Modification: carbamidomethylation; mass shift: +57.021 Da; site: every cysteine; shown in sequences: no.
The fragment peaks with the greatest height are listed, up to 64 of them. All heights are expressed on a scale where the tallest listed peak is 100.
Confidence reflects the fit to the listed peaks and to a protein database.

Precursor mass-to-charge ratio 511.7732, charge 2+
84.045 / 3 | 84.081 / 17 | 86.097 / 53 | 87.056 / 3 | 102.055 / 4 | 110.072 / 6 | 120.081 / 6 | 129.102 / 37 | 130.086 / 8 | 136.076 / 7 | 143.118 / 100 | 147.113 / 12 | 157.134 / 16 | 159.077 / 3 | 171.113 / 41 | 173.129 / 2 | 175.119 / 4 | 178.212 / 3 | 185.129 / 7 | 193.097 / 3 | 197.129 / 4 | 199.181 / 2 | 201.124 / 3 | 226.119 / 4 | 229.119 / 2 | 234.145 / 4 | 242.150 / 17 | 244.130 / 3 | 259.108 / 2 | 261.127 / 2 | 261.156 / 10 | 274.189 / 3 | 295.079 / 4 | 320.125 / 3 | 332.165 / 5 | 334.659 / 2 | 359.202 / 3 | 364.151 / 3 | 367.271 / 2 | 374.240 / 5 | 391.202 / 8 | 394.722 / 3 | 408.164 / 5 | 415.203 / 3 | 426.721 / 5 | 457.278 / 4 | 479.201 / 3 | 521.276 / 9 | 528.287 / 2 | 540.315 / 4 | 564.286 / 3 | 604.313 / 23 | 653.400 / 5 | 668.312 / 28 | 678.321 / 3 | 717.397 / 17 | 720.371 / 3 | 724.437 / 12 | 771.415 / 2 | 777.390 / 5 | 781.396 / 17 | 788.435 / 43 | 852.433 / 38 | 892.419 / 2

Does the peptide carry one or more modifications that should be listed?
Yes. To be listed: oxidation on M5 and oxidation on M6.

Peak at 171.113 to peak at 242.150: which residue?
With a residue mass of 71.037, alanine (A) matches the gap of 71.037.

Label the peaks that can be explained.
147.113 y1 +K, 261.156 y2 +N, 374.240 y3 +L, 521.276 y4 +M[Oxidation], 668.312 y5 +M[Oxidation], 334.659 y5^2, 781.396 y6 +L, 391.202 y6^2, 852.433 y7 +A, 426.721 y7^2, 171.113 b2 +GI, 242.150 b3 +A, 129.102 y1-H2O, 130.086 y1-NH3, 244.130 y2-NH3, 457.278 y4-CH4SO, 604.313 y5-CH4SO, 717.397 y6-CH4SO, 359.202 y6-CH4SO^2, 788.435 y7-CH4SO, 394.722 y7-CH4SO^2, 143.118 a2, 157.134 IA-CO internal, 185.129 IA internal, 261.127 LM[Oxidation] internal, 295.079 M[Oxidation]M[Oxidation] internal, 332.165 ALM[Oxidation] internal, 408.164 LM[Oxidation]M[Oxidation] internal, 479.201 ALM[Oxidation]M[Oxidation] internal, 84.081 imm(K-NH3), 86.097 imm(L/I), 87.056 imm(N)

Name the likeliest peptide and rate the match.
GIALM[Oxidation]M[Oxidation]LNK (0.99)

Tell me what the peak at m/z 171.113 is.
m/z 171.113 corresponds to b2, i.e. the first 2 residues (GI), charge 1+.

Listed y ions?
y1, y2, y3, y4, y5, y6 and y7.

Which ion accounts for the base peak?
The peak at m/z 143.118 comes from a2, that is, the first 2 residues (GI), charge 1+, minus CO.